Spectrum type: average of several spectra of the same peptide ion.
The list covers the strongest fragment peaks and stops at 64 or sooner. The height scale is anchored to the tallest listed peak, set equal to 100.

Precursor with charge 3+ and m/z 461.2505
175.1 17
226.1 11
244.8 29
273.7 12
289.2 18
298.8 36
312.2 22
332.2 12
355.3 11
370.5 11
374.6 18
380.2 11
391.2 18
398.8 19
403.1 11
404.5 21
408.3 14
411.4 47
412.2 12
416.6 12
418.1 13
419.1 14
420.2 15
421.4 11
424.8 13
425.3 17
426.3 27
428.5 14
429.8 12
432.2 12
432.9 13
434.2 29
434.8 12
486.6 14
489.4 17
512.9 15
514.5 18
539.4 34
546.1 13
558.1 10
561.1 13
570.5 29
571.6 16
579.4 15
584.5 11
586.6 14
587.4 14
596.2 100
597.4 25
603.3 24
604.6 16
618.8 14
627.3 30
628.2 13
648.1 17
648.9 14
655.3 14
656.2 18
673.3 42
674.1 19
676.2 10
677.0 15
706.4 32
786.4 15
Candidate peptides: {"KPM[Oxidation]AAASIGQVHR": "99%"}
Formula: C58H100N20O17S
Calculated mass: 1380.7296 Da
Explained intensity: 37%
Backbone bonds with an ion: 10 of 12
Protein: Atypical kinase COQ8, mitochondrial (coq8, Q92338)
Stretches of unproven order: M3-A5
Assignments:
175.1 → y1
226.1 → b2
298.8 → y5 2+
312.2 → y2
355.3 → y6 2+ or b3-H2O
398.8 → y7 2+
411.4 → y3
412.2 → y3 M+1
434.2 → y8 2+
486.6 → b10 2+
539.4 → y4
596.2 → y5
604.6 → b12 2+
627.3 → y12 2+
673.3 → b7
786.4 → b8

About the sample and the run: The analysed material came from Schizosaccharomyces pombe. Ion dissociation was performed by CID. The fragment scans are low resolution (about ±0.5 m/z).